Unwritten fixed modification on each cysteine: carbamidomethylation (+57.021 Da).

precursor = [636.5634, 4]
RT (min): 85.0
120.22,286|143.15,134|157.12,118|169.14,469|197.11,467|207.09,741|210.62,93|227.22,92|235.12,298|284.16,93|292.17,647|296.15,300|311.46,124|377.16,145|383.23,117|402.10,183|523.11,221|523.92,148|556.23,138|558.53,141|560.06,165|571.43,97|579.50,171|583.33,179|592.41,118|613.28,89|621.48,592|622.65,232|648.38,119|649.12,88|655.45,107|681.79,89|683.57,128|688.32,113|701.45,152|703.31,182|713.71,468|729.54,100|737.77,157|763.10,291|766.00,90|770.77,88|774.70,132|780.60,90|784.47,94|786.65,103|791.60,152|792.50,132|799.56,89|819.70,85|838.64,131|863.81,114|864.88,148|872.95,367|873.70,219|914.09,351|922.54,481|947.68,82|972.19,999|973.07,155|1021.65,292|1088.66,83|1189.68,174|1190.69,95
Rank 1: SFGLPVVVGVN(+0.98)HFFQDTDAEHAR - tentative, 55%; SFGLPVVVGVNHFFQ(+0.98)DTDAEHAR - doubtful, 30%; none of these - doubtful, 15%
From protein: Formate--tetrahydrofolate ligase (fhs, A9VZT0) | Precursor neutral mass: 2542.224 Da
Identified fragments (first sequence):
120.22	imm F
157.12	y(1)-H2O
207.09	a(2)
235.12	b(2)
292.17	b(3)
383.23	y(3)
583.33	y(5)
713.71	y(19)+++
799.56	b(8)
819.70	y(22)+++
872.95	y(15)++ or b(16)++
922.54	y(16)++
972.19	y(17)++
1021.65	y(18)++
1189.68	y(10) or b(12)-H2O

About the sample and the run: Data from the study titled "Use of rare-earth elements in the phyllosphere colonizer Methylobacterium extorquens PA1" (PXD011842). The sample originates from Methylorubrum extorquens PA1. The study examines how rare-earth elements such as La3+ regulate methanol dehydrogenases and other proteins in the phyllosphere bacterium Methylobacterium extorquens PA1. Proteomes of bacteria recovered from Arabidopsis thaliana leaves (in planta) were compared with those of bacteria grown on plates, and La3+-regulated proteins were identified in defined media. Sample details: strain: PA1; material: bacterial cells. enzyme=trypsin. Peptides were fragmented with HCD and the spectra were recorded on Orbitrap Fusion. Low-resolution MS/MS; allow 0.5 m/z on fragment masses.